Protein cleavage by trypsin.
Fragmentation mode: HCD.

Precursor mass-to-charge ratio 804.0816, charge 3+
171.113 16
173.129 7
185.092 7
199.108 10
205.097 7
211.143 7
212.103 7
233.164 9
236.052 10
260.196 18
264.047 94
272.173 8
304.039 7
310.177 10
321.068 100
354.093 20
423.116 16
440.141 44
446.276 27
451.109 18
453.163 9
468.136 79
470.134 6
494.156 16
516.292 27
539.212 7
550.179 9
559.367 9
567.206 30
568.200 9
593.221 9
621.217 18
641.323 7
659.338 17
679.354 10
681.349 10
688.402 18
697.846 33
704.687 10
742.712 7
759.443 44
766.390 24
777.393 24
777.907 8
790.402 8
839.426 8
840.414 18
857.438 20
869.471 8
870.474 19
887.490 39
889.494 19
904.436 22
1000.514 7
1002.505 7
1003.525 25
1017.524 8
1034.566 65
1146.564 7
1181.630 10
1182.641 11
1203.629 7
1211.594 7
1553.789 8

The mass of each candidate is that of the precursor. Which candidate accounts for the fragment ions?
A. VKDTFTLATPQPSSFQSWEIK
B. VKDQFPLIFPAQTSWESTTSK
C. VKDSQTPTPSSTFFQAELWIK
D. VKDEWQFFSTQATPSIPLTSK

Answer: C

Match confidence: secure
Identified fragments:
| m/z | ion |
|---|---|
| 211.143 | b2-NH3+ |
| 260.196 | y2+ |
| 446.276 | y3+ |
| 559.367 | y4+ |
| 641.323 | b6-H2O+ |
| 659.338 | b6+ |
| 688.402 | y5+ |
| 759.443 | y6+ |
| 777.393 | y13++ |
| 839.426 | b8-H2O+ |
| 840.414 | b8-NH3+ |
| 857.438 | b8+ |
| 869.471 | y7-H2O+ |
| 870.474 | y7-NH3+ |
| 887.490 | y7+ |
| 1017.524 | y8-NH3+ |
| 1034.566 | y8+ |
| 1181.630 | y9+ |
| 1182.641 | y9+ 13C |
| 1211.594 | b12-H2O+ |
| 1553.789 | y13+ |